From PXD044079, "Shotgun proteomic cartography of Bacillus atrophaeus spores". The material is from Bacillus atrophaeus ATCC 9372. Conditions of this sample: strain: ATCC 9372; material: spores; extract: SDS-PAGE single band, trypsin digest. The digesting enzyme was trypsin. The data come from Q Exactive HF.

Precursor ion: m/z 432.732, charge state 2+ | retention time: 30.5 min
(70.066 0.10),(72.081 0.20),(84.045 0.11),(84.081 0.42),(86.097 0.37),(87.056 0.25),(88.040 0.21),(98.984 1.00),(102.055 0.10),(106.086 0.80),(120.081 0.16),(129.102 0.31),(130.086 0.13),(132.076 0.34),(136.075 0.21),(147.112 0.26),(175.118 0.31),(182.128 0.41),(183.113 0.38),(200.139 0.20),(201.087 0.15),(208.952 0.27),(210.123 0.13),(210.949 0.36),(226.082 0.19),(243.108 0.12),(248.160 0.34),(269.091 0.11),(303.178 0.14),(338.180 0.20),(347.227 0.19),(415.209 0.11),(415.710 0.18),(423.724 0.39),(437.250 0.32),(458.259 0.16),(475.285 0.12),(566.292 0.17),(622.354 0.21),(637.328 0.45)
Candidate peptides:
  NQFQVTK [99%]
PTMs: none
Elemental formula: C38H61N11O12
Bond coverage: 5 of 6
Protein: Malate dehydrogenase (BATR1942_12745, A0ABM5M063)
Residues: 2-8
Neutral mass: 863.449 Da
Residues the ladder does not order: N1-Q2
Fragment assignments:
  84.081 imm K-NH3
  423.724 parent-H2O(2+)
  248.160 y2
  129.102 y1-H2O
  147.112 y1
  87.056 a1
  622.354 y5
  72.081 imm V
  347.227 y3
  226.082 b2-NH3
  120.081 imm F
  458.259 y4-NH3
  130.086 y1-NH3
  243.108 b2
  475.285 y4
  84.045 imm Q-NH3